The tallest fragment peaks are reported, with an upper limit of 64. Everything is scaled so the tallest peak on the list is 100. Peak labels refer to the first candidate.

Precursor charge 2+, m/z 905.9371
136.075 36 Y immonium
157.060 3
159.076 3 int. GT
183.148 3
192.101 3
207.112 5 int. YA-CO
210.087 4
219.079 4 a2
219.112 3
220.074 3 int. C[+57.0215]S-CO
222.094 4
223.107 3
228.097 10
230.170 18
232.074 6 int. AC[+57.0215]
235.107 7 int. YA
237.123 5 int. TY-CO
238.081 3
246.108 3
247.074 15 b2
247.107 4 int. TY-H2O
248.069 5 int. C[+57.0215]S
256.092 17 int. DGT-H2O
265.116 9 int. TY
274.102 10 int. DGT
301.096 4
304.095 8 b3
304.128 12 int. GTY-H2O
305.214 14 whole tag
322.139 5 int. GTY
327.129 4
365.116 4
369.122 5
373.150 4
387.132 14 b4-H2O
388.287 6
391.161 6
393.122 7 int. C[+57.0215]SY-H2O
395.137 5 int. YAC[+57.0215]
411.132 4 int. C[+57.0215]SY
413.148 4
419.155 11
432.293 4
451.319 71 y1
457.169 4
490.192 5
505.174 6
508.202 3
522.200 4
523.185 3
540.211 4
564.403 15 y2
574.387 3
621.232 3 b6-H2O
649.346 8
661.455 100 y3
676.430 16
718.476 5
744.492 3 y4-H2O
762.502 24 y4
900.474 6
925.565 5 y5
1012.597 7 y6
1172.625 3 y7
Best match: MDGTYAC[+57.0215]SYTPLK[+304.2071]
Reliability: near certain
Chemical formula: C73[13C]7H124N16[15N]2O25S2
Mass error: -0.3 ppm
Share of listed intensity explained: 71%
Backbone bonds with an ion: 9 of 12
Species: Mus musculus

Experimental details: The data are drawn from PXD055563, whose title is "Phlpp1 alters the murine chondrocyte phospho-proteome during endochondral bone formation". The sample under study is from Mus musculus. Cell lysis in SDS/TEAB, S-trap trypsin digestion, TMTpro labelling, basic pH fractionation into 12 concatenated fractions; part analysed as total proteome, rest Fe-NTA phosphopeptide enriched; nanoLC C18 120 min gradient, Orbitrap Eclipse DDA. Conditions of this sample: material: chondrocytes; extract: total protein (unenriched); fraction: 11. Digestion: trypsin.